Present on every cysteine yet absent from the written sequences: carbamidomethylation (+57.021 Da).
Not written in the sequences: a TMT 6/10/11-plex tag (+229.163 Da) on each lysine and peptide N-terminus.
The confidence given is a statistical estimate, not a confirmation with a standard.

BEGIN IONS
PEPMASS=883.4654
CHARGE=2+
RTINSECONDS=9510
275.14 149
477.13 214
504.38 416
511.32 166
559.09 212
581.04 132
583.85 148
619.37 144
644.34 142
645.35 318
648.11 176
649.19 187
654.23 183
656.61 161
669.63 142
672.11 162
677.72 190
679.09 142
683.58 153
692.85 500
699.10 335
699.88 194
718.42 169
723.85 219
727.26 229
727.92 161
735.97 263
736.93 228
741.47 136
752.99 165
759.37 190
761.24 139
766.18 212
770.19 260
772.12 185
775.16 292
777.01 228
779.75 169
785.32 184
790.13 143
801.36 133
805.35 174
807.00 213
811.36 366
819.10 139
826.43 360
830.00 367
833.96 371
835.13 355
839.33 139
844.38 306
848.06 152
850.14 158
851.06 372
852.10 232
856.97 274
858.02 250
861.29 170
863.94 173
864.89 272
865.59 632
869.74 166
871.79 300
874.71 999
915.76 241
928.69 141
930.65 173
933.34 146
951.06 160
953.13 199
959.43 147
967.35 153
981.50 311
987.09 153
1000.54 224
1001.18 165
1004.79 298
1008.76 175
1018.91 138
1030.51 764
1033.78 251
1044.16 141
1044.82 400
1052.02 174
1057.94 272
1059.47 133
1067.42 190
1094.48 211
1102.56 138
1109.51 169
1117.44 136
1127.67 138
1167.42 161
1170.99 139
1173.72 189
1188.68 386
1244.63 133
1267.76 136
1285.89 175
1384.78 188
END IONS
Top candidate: ESLISSIASATLQGC (99%)
Modified residues: only the fixed ones; Elemental formula: C71[13C]4H129N18[15N]O27S; Theoretical neutral mass: 1764.9131 Da; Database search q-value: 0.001; Neutral mass: 1764.916 Da; Residues the ladder does not order: E1-L3, S6-I7, L12-C15
Ions assigned:
477.13,y4
559.09,b3
644.34,a4
649.19,y6
654.23,b4-H2O
741.47,b5-H2O
759.37,b5
874.71,p-H2O^2
959.43,b7
1030.51,b8
1094.48,y11
1117.44,b9
1188.68,b10
1384.78,b12-H2O

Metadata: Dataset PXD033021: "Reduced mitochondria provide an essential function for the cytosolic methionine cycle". Taxonomy: Paratrimastix pyriformis. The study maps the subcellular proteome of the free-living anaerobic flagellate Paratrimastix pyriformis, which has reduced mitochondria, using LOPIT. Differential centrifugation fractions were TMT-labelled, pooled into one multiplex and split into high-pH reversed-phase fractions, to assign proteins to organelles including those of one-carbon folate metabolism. Conditions of this sample: material: cells; tmt channels: differential centrifugation subcellular fractions (LOPIT). The proteins had been digested by trypsin. Instrument and fragmentation method: Orbitrap Fusion, CID. Fragment m/z values are accurate only to about 0.5.